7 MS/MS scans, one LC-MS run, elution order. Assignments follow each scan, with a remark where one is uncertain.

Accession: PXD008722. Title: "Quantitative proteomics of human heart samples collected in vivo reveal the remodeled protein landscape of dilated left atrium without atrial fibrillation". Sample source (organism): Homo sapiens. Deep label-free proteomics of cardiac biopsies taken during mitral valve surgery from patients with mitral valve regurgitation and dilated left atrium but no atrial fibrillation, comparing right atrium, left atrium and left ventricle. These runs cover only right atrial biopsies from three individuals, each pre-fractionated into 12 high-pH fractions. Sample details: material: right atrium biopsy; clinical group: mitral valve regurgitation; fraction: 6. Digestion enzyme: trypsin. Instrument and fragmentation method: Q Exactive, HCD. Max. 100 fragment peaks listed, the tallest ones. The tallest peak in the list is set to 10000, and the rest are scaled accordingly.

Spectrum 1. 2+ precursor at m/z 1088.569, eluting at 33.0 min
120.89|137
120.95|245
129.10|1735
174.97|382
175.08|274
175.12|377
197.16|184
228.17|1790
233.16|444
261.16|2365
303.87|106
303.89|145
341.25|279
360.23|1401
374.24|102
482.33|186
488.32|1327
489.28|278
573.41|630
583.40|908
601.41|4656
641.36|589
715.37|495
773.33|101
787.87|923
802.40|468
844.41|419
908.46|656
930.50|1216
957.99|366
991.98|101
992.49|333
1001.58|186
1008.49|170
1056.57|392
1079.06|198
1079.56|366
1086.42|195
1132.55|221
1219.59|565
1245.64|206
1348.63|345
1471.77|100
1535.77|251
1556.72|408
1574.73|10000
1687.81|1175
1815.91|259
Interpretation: FLVKIPEESSDKSPETVNR via the M+1 peak (99%)
Modifications: none
Elemental formula: C95H155N25O33
Peak labels:
175.12  y(1) +R
489.28  y(4) +TVN
715.37  y(6) +PE
802.40  y(7) +S
930.50  y(8) +K
1132.55  y(10) +SD
1219.59  y(11) +S
1348.63  y(12) +E
1574.73  y(14) +PE
787.87  y(14)^2
1687.81  y(15) +I
844.41  y(15)^2
1815.91  y(16) +K
908.46  y(16)^2
957.99  y(17)^2 +V
261.16  b(2) +FL
360.23  b(3) +V
488.32  b(4) +K
601.41  b(5) +I
1245.64  b(11)
1556.72  y(14)-H2O
583.40  b(5)-H2O
992.49  b(18)-NH3^2
233.16  a(2)
573.41  a(5)
1079.06  parent-H2O^2
1079.56  parent-NH3^2
228.17  VK internal
341.25  LVK internal

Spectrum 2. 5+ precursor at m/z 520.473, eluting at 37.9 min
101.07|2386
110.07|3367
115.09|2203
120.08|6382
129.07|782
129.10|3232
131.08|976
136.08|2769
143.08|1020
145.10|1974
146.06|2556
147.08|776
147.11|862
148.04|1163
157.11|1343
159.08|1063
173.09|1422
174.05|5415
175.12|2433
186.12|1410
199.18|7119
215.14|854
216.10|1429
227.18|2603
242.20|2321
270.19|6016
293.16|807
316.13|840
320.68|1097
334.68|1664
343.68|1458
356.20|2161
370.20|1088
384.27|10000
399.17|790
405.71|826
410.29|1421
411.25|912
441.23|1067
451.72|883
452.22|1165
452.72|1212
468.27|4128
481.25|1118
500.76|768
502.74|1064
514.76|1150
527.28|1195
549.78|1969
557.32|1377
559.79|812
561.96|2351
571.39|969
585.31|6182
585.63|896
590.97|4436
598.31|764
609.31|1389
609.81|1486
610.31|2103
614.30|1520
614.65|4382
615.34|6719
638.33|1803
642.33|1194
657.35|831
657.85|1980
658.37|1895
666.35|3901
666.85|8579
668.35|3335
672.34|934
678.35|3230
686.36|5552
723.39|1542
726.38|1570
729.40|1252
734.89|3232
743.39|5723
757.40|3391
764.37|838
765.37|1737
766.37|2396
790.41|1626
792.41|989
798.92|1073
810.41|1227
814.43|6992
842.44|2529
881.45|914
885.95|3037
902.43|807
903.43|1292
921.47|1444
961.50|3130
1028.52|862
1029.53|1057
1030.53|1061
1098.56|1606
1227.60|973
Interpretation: RIPW(diox)TAASSQLKEHFAQFGHVR (90%)
Modifications: dioxidation on W4
Elemental formula: C117H176N36O32
Peak labels:
175.12  y(1) +R
411.25  y(3) +HV
468.27  y(4) +G
615.34  y(5) +F
743.39  y(6) +Q
814.43  y(7) +A
961.50  y(8) +F
481.25  y(8)^2
1098.56  y(9) +H
549.78  y(9)^2
1227.60  y(10) +E
614.30  y(10)^2
678.35  y(11)^2 +K
734.89  y(12)^2 +L
798.92  y(13)^2 +Q
842.44  y(14)^2 +S
561.96  y(14)^3
885.95  y(15)^2 +S
590.97  y(15)^3
921.47  y(16)^2 +A
614.65  y(16)^3
638.33  y(17)^3 +A
270.19  b(2) +RI
585.31  b(4) +PW(diox)
293.16  b(4)^2
686.36  b(5) +T
343.68  b(5)^2
757.40  b(6) +A
157.11  y(1)-H2O
598.31  y(5)-NH3
790.41  y(13)-NH3^2
668.35  b(5)-H2O
334.68  b(5)-H2O^2
370.20  b(6)-H2O^2
242.20  a(2)
557.32  a(4)
658.37  a(5)
729.40  a(6)
115.09  AA-CO internal
131.08  AS-CO internal
143.08  AA internal
145.10  TA-CO internal
159.08  AS internal
173.09  TA internal
216.10  SQ internal
316.13  PW(diox) internal
441.23  FGHV internal
101.07  imm. Q
110.07  imm. H
120.08  imm. F

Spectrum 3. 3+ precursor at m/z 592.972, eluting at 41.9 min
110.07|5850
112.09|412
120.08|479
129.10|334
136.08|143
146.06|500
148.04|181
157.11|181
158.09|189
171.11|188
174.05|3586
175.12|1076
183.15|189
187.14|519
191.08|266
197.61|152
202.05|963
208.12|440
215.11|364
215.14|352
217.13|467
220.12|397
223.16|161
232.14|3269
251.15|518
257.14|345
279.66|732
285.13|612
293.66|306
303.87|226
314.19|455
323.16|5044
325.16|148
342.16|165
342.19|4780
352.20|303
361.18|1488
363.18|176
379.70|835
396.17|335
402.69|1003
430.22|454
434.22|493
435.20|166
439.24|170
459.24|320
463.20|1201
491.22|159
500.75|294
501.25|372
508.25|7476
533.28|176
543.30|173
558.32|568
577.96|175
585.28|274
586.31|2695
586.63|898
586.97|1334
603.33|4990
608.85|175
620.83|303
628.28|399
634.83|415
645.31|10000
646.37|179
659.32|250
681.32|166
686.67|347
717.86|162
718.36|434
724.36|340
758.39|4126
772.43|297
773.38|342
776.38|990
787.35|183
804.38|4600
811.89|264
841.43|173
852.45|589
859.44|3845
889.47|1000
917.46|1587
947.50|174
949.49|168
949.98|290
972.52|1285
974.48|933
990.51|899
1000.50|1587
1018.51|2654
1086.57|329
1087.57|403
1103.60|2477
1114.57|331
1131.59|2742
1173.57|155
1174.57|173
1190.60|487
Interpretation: none found

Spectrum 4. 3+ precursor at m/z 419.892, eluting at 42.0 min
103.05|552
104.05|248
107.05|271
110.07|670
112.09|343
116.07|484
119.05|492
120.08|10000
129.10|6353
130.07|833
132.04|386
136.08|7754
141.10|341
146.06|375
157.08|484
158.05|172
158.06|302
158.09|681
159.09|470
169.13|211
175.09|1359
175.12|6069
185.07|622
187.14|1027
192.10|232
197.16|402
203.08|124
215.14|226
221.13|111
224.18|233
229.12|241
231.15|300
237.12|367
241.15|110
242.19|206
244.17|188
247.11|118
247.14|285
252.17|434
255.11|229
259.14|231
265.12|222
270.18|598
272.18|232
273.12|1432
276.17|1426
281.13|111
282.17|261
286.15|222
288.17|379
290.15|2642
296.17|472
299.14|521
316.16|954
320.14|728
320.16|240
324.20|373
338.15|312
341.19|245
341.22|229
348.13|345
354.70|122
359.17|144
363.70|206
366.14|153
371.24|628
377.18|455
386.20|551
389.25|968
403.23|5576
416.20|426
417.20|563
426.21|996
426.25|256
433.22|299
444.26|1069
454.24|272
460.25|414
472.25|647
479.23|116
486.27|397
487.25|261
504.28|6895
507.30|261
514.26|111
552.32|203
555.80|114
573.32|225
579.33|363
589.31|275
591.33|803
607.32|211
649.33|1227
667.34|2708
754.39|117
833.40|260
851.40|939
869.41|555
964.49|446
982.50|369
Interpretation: FKLW(ox)YTLDR (90%)
Modifications: oxidation on W4
Elemental formula: C61H88N14O15
Peak labels:
175.12  y(1) +R
290.15  y(2) +D
403.23  y(3) +L
504.28  y(4) +T
667.34  y(5) +Y
869.41  y(6) +W(ox)
982.50  y(7) +L
555.80  y(8)^2 +K
276.17  b(2) +FK
389.25  b(3) +L
591.33  b(4) +W(ox)
296.17  b(4)^2
754.39  b(5) +Y
158.09  y(1)-NH3
273.12  y(2)-NH3
386.20  y(3)-NH3
486.27  y(4)-H2O
487.25  y(4)-NH3
649.33  y(5)-H2O
851.40  y(6)-H2O
426.21  y(6)-H2O^2
964.49  y(7)-H2O
259.14  b(2)-NH3
371.24  b(3)-H2O
573.32  b(4)-H2O
187.14  TL-CO internal
215.14  TL internal
229.12  LD internal
237.12  YT-CO internal
242.19  KL internal
247.11  YT-H2O internal
265.12  YT internal
288.17  LW(ox)-CO internal
316.16  LW(ox) internal
338.15  W(ox)Y-CO internal
366.14  W(ox)Y internal
444.26  KLW(ox) internal
479.23  LW(ox)Y internal
607.32  KLW(ox)Y internal
112.09  imm. R-NH3
120.08  imm. F
136.08  imm. Y
159.09  imm. W

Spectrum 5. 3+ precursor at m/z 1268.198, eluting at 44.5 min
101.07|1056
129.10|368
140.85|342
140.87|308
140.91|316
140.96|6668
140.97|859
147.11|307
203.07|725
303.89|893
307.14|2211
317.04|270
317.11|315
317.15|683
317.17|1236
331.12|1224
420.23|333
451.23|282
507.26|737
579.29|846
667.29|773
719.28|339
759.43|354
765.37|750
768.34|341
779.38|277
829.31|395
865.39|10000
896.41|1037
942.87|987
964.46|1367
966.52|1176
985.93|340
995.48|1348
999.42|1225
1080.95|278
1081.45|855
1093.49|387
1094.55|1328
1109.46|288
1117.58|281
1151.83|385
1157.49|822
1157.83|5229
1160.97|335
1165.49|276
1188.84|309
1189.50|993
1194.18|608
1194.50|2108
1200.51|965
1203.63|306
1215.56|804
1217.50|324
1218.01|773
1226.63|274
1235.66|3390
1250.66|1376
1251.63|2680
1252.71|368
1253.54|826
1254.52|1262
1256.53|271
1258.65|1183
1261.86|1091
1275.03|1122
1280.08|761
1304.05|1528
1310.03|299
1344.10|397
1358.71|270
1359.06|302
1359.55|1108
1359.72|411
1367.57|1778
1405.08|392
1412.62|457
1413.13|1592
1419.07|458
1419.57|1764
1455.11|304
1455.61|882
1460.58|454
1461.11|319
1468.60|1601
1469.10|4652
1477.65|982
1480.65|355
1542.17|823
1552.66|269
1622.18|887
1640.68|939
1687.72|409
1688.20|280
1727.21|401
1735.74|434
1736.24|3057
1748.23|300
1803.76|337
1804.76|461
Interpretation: SDQPMC(cam)EEHEEERINIYC(cam)LNC(cam)EVPTC(cam)SLC(cam)K via the M+2 peak (95%)
Modifications: carbamidomethylation on C6, carbamidomethylation on C18, carbamidomethylation on C21, carbamidomethylation on C26 and carbamidomethylation on C29
Elemental formula: C153H242N44O57S6
Peak labels:
147.11  y(1) +K
307.14  y(2) +C(cam)
420.23  y(3) +L
507.26  y(4) +S
667.29  y(5) +C(cam)
768.34  y(6) +T
865.39  y(7) +P
964.46  y(8) +V
1093.49  y(9) +E
1253.54  y(10) +C(cam)
1367.57  y(11) +N
1480.65  y(12) +L
1640.68  y(13) +C(cam)
1803.76  y(14) +Y
1344.10  y(21)^2
1412.62  y(22)^2 +H
1735.74  y(27)^2
1157.49  y(27)^3
203.07  b(2) +SD
331.12  b(3) +Q
829.31  b(13)^2
942.87  b(15)^2 +IN
999.42  b(16)^2 +I
1080.95  b(17)^2 +Y
1160.97  b(18)^2 +C(cam)
1217.50  b(19)^2 +L
1419.07  b(22)^2 +NC(cam)E
1468.60  b(23)^2 +V
129.10  y(1)-H2O
1727.21  y(27)-NH3^2
1261.86  parent-NH3^3
101.07  imm. Q
1081.45  b(17)^2 M+1
1157.83  y(27)^3 M+1
1218.01  b(19)^2 M+1
1419.57  b(22)^2 M+1
1469.10  b(23)^2 M+1
1736.24  y(27)^2 M+1
1804.76  y(14) M+1

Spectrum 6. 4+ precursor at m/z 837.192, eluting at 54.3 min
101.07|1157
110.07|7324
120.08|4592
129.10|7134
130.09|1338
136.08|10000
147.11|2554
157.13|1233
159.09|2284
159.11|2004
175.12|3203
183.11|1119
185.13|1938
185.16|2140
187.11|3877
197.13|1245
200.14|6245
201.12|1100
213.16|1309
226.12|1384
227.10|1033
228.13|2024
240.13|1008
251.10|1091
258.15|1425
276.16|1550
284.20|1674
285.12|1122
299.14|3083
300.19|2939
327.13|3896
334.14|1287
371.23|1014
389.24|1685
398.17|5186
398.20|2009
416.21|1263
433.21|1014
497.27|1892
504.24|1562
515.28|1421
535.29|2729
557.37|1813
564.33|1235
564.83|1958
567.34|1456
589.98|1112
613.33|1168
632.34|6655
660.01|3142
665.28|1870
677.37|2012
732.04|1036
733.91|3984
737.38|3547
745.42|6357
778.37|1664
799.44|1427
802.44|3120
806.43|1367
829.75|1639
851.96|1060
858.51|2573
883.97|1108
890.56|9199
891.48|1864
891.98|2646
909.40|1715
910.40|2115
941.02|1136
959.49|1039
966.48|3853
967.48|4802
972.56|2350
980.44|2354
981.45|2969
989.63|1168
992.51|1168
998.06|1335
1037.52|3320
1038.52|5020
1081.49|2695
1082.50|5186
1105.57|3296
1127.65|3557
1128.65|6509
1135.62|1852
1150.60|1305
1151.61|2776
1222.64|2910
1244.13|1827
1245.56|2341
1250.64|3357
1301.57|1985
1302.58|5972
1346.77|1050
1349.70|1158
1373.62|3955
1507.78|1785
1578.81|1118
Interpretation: NIKGKQEAHFSLIHYAGTVDYNILGWLEK via the M+1 peak (99%)
Modifications: none
Elemental formula: C155H234N40O43
Peak labels:
147.11  y(1) +K
276.16  y(2) +E
389.24  y(3) +L
632.34  y(5) +GW
745.42  y(6) +L
858.51  y(7) +I
972.56  y(8) +N
1250.64  y(10) +DY
1349.70  y(11) +V
1507.78  y(13) +GT
1578.81  y(14) +A
228.13  b(2) +NI
677.37  b(12)^2
733.91  b(13)^2 +I
802.44  b(14)^2 +H
535.29  b(14)^3
883.97  b(15)^2 +Y
613.33  b(16)^3 +A
1105.57  b(20)^2
737.38  b(20)^3
1244.13  b(22)^2 +YN
829.75  b(22)^3
129.10  y(1)-H2O
130.09  y(1)-NH3
258.15  y(2)-H2O
371.23  y(3)-H2O
200.14  a(2)
284.20  ILG internal
101.07  imm. Q
110.07  imm. H
120.08  imm. F
136.08  imm. Y
159.09  imm. W

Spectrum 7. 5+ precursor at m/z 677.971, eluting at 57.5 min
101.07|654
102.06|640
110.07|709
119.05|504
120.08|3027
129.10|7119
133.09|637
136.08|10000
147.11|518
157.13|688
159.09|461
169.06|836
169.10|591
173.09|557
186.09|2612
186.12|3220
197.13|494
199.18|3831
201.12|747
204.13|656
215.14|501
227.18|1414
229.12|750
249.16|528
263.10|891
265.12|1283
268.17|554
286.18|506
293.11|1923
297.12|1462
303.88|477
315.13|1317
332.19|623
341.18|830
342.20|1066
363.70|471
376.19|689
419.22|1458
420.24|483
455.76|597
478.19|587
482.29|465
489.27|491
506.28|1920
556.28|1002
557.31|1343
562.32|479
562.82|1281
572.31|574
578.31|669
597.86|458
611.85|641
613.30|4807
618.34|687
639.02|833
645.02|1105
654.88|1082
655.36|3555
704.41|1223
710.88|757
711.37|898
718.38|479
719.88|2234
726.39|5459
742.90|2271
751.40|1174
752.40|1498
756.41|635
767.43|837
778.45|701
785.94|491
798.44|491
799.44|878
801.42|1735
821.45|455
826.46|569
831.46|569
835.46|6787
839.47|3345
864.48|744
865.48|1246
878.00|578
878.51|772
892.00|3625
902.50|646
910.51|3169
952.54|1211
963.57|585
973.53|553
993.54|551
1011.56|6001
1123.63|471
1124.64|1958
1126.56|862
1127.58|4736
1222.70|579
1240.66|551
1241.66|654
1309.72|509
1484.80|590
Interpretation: GKPDKIEALKDLVFDIYEGQITAILGHSGAGK via the M+2 peak (99%)
Modifications: none
Elemental formula: C153H247N39O47
Peak labels:
147.11  y(1) +K
204.13  y(2) +G
332.19  y(4) +GA
419.22  y(5) +S
556.28  y(6) +H
613.30  y(7) +G
726.39  y(8) +L
363.70  y(8)^2
910.51  y(10) +AI
455.76  y(10)^2
1011.56  y(11) +T
506.28  y(11)^2
1124.64  y(12) +I
562.82  y(12)^2
1309.72  y(14) +GQ
655.36  y(14)^2
719.88  y(15)^2 +E
801.42  y(16)^2 +Y
572.31  y(17)^3 +I
186.12  b(2) +GK
420.24  b(8)^2
952.54  b(9) +L
654.88  b(12)^2 +KDL
704.41  b(13)^2 +V
835.46  b(15)^2 +FD
557.31  b(15)^3
892.00  b(16)^2 +I
973.53  b(17)^2 +Y
711.37  b(19)^3 +EG
129.10  y(1)-H2O
993.54  y(11)-H2O
618.34  y(13)-NH3^2
710.88  y(15)-H2O^2
1484.80  y(28)-H2O^2
169.10  b(2)-NH3
133.09  b(3)-H2O^2
751.40  b(7)-NH3
821.45  b(8)-H2O
826.46  b(15)-H2O^2
173.09  TA internal
186.09  GQ internal
197.13  IT-H2O internal
199.18  IL-CO internal
201.12  DL-CO internal
215.14  IT internal
227.18  IL internal
229.12  DL internal
263.10  FD internal
265.12  YE-CO internal
268.17  ITA-H2O internal
286.18  ITA internal
293.11  YE internal
297.12  EGQ-H2O internal
315.13  EGQ internal
341.18  KPD internal
376.19  FDI internal
478.19  YEGQ internal
101.07  imm. Q
102.06  imm. E
110.07  imm. H
120.08  imm. F
136.08  imm. Y
752.40  b(7)-NH3 M+1